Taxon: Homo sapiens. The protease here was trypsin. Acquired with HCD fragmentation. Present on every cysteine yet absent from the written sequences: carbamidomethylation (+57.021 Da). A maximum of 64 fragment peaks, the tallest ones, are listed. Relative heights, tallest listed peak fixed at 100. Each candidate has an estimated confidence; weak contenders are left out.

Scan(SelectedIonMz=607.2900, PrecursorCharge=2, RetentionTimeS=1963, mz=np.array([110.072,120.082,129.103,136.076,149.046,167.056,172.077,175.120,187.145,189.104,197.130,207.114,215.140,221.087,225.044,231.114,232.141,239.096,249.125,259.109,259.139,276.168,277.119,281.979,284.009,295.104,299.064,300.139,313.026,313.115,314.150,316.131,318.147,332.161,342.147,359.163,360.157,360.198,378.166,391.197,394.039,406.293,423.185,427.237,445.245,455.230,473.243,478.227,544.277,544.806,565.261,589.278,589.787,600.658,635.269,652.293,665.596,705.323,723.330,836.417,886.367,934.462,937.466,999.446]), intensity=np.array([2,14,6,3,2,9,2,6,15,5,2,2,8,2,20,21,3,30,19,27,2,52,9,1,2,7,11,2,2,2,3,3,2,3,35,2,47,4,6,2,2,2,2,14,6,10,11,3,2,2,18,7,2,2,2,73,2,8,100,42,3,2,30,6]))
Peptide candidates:
1) [+42.0106]-SFTLASSSDTR (very strong)
Modifications: acetylation on the N-terminus
Chemical formula: C50H80N14O21
Calculated mass: 1212.5622 Da
Mass error: +2.6 ppm
Bond coverage: 9 of 10
Source protein: Chitotriosidase-1 (CHIT1, Q13231)
Protein positions: 270-280
Species: Homo sapiens
Precursor neutral mass: 1212.565 Da
Residues the ladder does not order: S1-F2
Peak assignments:
* 175.120 = y1
* 276.168 = y2
* 391.197 = y3
* 478.227 = y4
* 565.261 = y5
* 652.293 = y6
* 723.330 = y7
* 836.417 = y8
* 937.466 = y9
* 277.119 = b2
* 378.166 = b3
* 259.139 = y2-NH3
* 635.269 = y6-NH3
* 705.323 = y7-H2O
* 259.109 = b2-H2O
* 360.157 = b3-H2O
* 473.243 = b4-H2O
* 544.277 = b5-H2O
* 249.125 = a2
* 187.145 = TL-CO internal
* 197.130 = TL-H2O internal
* 215.140 = TL internal
* 120.082 = immonium F